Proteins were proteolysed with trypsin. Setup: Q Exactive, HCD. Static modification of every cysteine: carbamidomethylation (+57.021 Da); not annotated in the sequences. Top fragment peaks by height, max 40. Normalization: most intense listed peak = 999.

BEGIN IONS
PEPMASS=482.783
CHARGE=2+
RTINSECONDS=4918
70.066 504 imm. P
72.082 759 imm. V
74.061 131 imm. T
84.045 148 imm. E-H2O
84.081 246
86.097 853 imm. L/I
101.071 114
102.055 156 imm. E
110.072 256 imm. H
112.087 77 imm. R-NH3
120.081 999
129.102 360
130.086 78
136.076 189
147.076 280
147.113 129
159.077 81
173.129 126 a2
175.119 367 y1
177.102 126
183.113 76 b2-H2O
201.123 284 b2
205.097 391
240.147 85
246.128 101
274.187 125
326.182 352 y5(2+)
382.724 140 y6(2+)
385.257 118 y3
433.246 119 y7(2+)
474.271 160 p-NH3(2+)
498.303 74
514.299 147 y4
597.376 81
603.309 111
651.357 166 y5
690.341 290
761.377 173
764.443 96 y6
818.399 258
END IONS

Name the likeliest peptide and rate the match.
VTLHEPIR (0.99)

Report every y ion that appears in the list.
y1, y3, y4, y5, y6 and y7.

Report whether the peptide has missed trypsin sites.
No, none.